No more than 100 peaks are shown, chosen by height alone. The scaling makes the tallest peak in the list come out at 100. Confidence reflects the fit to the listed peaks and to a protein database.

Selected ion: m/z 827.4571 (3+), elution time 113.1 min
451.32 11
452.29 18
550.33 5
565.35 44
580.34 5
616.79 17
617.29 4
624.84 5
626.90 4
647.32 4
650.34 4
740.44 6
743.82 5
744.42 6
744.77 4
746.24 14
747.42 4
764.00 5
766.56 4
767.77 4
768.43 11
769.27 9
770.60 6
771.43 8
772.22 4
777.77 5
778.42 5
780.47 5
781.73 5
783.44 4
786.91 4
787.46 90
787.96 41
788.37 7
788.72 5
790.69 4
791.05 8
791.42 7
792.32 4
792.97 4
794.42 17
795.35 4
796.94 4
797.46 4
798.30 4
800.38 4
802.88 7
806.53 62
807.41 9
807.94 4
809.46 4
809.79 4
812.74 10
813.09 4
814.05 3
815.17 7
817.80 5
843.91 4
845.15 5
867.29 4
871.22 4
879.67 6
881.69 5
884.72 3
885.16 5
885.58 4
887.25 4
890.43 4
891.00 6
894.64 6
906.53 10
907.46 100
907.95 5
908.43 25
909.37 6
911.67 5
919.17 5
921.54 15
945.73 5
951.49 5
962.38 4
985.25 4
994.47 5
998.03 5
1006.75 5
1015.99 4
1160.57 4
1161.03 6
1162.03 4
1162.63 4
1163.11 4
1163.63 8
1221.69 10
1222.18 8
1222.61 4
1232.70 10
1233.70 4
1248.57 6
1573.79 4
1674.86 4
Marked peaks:
m/z 451.32: y1
m/z 580.34: y2
m/z 806.53: y4
m/z 921.54: y5
m/z 1232.70: y8
m/z 616.79: y8++
m/z 1573.79: y11
m/z 787.46: y11++
m/z 647.32: b4
m/z 794.42: b5
m/z 907.46: b6
m/z 624.84: b9++
m/z 780.47: b12++
m/z 1674.86: b13
m/z 795.35: b5 13C
m/z 807.41: y4 13C
m/z 1233.70: y8 13C
Interpretation: (tmtpro)-ADVGFLPPFPTLDPEEK(tmtpro)
Chance of being right: 99%
Runners-up: none close
Molecular formula: C104[13C]14H180N20[15N]4O33
Theoretical neutral mass: 2479.3496 Da
Explained intensity: 40%
Bonds covered: 8 of 16
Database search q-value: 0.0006
Neutral mass: 2479.349 Da
Order not fixed by the main ion series: A1-G4, P7-F9, P10-L12, P14-E15

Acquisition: Taxon: Macaca mulatta. Recorded for this sample: run type: fraction series; material: seminal fluid; mixed conditions: pre-THC, moderate THC, heavy THC and post-discontinuation samples plus pooled reference. Digestion protease: trypsin. The peptides were measured on Orbitrap Fusion. Fragment m/z values are accurate only to about 0.5.